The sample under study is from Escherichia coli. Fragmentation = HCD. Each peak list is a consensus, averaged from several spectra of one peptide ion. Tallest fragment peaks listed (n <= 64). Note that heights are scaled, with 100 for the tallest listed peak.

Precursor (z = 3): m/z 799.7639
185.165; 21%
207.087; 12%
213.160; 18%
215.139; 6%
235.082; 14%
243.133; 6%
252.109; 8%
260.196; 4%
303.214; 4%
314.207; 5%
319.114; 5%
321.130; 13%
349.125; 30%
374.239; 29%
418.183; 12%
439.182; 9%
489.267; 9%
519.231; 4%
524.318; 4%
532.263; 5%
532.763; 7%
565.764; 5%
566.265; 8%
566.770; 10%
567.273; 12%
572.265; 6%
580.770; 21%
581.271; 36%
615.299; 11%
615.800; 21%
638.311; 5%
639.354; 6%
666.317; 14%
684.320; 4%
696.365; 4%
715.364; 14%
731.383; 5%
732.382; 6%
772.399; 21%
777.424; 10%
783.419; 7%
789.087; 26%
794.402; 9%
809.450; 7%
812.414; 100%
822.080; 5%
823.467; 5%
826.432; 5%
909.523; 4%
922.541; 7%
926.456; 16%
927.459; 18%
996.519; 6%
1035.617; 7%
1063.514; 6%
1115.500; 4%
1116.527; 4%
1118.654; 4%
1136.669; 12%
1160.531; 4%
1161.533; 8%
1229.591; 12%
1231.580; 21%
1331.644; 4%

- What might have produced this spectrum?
  KGGPLADGIVI[+14.0157]T[+14.0157]PSHNPPEDGGIK
How sure: 99%
Other candidates: n/a

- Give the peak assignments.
  260.196 [y2 +IK] | 374.239 [y4 +GG] | 489.267 [y5 +D] | 715.364 [y7 +PE] | 812.414 [y8 +P] | 926.456 [y9 +N] | 1063.514 [y10 +H] | 532.263 [y10++] | 524.318 [b6] | 696.365 [b8 +DG] | 809.450 [b9 +I] | 1035.617 [b11 +VI[+14.0157]] | 794.402 [y8-H2O] | 566.770 [y11-H2O++] | 1229.591 [y12-H2O] | 615.299 [y12-H2O++] | 439.182 [PPED internal] | 567.273 [y11-H2O++ 13C] | 927.459 [y9 13C]